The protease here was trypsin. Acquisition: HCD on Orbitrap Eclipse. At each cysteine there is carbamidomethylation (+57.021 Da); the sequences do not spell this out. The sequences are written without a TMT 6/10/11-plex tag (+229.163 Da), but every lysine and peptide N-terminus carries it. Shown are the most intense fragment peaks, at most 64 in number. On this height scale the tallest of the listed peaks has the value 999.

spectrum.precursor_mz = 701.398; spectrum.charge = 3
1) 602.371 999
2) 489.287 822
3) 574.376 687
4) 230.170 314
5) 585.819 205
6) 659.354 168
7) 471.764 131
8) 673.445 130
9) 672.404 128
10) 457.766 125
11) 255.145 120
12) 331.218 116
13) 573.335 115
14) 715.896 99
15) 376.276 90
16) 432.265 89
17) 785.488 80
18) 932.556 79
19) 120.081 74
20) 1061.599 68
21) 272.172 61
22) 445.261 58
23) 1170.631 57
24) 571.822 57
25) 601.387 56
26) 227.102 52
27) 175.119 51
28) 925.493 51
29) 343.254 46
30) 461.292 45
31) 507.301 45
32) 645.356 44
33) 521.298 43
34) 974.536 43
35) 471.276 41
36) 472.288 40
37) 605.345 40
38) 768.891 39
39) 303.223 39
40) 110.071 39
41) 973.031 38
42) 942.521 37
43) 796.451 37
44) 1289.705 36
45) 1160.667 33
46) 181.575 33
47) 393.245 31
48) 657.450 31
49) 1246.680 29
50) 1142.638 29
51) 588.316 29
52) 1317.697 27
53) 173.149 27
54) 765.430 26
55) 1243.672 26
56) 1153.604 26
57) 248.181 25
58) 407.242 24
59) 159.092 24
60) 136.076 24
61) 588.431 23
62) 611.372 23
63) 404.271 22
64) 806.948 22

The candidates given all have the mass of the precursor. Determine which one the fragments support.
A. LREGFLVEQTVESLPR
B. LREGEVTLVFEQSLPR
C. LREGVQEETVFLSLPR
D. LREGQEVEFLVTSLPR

D, sequence LREGQEVEFLVTSLPR.

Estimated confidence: 99%
Peak identities: 120.08: Imm-F | 175.12: y1 | 230.17: cleaved tag | 255.15: y2-17 | 272.17: y2 | 343.25: b1 | 393.25: y7^2 | 407.24: b5^2 | 471.76: b6^2 | 472.29: y4 | 521.30: b7^2 | 573.34: y5 | 585.82: b8^2 | 611.37: b3-17 | 645.36: y11^2 | 659.35: b9^2 | 672.40: y6 | 715.90: b10^2 | 765.43: b11^2 | 785.49: y7 | 796.45: b5-17 | 806.95: b12-18^2 | 925.49: b6-17 | 932.56: y8 | 942.52: b6 | 1061.60: y9 | 1142.64: a8 | 1153.60: b8-17 | 1160.67: y10 | 1170.63: b8 | 1289.71: y11 | 1317.70: b9